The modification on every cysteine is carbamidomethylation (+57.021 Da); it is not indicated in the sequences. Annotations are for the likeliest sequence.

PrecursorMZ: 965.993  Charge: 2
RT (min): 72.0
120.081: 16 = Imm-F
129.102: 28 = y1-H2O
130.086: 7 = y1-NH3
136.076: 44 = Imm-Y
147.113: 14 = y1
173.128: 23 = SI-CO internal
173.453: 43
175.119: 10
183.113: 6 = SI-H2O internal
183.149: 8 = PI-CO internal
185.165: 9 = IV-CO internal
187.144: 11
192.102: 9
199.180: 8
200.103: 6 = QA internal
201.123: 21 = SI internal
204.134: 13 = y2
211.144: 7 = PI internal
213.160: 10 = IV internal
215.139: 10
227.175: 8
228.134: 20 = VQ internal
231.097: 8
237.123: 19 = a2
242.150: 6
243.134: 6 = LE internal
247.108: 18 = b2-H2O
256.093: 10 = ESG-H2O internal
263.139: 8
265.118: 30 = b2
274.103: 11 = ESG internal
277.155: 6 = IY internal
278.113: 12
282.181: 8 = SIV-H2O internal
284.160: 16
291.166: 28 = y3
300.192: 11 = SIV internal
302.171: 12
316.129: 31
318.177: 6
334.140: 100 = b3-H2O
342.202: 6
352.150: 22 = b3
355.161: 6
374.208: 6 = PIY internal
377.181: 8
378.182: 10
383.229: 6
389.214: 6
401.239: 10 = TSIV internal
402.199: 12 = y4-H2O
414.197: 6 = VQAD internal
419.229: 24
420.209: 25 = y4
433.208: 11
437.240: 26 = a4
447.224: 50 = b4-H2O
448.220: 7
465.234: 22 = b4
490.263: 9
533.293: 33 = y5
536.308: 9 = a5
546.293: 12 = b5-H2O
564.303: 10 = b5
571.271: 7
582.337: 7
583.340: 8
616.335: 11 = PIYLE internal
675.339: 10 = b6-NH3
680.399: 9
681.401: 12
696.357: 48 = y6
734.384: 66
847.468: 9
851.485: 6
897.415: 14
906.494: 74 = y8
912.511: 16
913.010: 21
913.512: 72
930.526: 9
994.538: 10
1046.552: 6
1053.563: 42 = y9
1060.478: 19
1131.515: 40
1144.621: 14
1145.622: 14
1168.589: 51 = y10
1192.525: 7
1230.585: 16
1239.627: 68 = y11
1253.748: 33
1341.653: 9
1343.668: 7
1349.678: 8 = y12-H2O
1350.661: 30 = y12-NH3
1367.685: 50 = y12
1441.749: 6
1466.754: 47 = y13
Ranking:
1) YTSIVQADFPIYLESGK | 0.99
PTMs: none
Formula: C90H135N19O28
Calculated monoisotopic mass: 1929.9724 Da
Share of listed intensity explained: 61%
Residues the ladder does not order: Y1-T2, P10-I11
Likely also present: TLSSAELVAYYENLCAK, 2+, precursor 966.48. Ions: b2 215.139, b3 302.171, y3 378.182, y7 897.415, y8 1060.478, y9 1131.515, y10 1230.585, y11 1343.668

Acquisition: Species listed for the study: Sulfurospirillum multivorans and Sulfurospirillum cavolei NBRC 109482. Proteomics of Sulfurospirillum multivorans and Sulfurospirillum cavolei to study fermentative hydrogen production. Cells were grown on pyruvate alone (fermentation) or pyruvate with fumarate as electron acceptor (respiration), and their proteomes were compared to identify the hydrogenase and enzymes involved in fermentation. The sample: material: cells; extract: crude extract, short SDS gel cleanup. Cleavage enzyme: trypsin. Acquisition details: instrument Orbitrap Fusion, fragmentation HCD.